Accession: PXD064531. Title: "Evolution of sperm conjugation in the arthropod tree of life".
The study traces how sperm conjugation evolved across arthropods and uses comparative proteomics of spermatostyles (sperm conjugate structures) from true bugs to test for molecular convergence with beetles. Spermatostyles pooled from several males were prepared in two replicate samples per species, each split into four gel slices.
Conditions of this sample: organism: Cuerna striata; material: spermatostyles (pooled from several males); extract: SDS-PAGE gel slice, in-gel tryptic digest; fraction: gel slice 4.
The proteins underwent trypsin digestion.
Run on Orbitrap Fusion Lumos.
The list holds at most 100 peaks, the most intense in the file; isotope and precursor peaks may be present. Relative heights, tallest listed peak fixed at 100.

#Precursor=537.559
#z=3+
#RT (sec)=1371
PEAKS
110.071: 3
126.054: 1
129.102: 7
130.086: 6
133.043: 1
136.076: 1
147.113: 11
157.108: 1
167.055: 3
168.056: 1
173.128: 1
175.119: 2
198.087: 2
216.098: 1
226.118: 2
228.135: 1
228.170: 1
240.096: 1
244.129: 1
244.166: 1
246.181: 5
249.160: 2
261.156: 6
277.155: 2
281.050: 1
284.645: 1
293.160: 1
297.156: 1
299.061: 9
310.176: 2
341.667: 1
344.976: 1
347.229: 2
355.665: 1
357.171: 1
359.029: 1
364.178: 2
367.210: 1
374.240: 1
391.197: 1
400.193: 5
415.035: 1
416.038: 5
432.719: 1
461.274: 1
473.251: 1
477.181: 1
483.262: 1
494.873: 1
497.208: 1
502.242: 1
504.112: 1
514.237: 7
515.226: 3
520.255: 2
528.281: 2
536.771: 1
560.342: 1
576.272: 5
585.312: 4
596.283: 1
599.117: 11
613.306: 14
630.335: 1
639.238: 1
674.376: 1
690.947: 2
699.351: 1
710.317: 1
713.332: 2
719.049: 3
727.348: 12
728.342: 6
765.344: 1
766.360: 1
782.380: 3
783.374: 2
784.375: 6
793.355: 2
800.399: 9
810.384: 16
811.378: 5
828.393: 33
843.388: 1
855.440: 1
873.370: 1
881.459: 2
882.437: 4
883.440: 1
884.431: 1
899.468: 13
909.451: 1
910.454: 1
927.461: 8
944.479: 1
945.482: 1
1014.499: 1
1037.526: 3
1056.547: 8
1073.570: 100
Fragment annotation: y1 +R (175.12), y5 (576.27), y6 +H (713.33), y6 2+ (357.17), y7 +C(cam) (873.37), y12 3+ (494.87), b6 (639.24), y1-H2O (157.11), y3-H2O (400.19), Imm-H (110.07), Imm-C(cam) (133.04)
Possible identities:
1) AGHDEEVC(cam)HGTNER [highly likely]
Molecular formula: C62H95N23O26S | Bond coverage: 6 of 13 | Measured neutral mass: 1609.655 Da | Order not shown by the fragments: A1-G2, H3-E6, G10-E13
Probably co-isolated: RQDNVNTVK, 2+, precursor 537.29. Ions: y1 (147.11), y2 (246.18), y3 (347.23), y4 (461.27), b4 (514.24), y5 (560.34), b5 (613.31), b6 (727.35), b7 (828.39), b8 (927.46)